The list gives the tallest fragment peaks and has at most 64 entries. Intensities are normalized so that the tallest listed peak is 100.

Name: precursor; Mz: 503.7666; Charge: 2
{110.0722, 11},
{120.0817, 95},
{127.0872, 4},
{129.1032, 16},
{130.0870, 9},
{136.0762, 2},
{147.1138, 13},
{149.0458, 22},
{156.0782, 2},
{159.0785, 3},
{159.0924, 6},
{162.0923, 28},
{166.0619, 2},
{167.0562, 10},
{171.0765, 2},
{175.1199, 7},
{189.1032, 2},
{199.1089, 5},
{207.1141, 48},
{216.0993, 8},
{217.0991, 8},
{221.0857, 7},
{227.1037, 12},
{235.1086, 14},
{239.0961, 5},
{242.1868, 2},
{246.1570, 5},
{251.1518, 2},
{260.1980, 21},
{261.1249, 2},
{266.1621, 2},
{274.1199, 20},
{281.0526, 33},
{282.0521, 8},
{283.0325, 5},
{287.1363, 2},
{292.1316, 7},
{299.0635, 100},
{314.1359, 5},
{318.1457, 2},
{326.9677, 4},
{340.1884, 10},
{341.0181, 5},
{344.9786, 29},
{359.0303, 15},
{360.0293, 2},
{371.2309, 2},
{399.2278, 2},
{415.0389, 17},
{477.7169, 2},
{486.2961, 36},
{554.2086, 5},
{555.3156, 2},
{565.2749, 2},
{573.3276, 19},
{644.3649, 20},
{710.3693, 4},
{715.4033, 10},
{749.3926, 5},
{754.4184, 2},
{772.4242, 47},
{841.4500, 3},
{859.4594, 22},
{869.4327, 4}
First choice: FSGAASPELK (99%)
Theoretical neutral mass: 1005.5131 Da; Precursor mass error: +5.5 ppm; Share of listed intensity explained: 56%; Backbone bonds with an ion: 8 of 9; Protein match: Zinc finger and BTB domain-containing protein 39 (ZBTB39, O15060); Protein positions: 443-452; Neutral mass: 1005.519 Da; Order not shown by the fragments: P7-E8
Labelled peaks: y(1) = 147.1138, y(2) = 260.1980, y(4) = 486.2961, y(5) = 573.3276, y(6) = 644.3649, y(7) = 715.4033, y(8) = 772.4242, y(9) = 859.4594, b(2) = 235.1086, b(3) = 292.1316, y(1)-H2O = 129.1032, y(1)-NH3 = 130.0870, y(2)-H2O = 242.1868, y(3)-H2O = 371.2309, y(5)-H2O = 555.3156, y(8)-H2O = 754.4184, y(9)-H2O = 841.4500, b(2)-H2O = 217.0991, b(3)-H2O = 274.1199, a(2) = 207.1141, int AS = 159.0785, int PE-CO = 199.1089, int SGA = 216.0993, int PE = 227.1037, int SGAA = 287.1363, int SPE = 314.1359, int PEL = 340.1884, Imm-F = 120.0817

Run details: Taxonomy: Homo sapiens. The fragmentation method was HCD.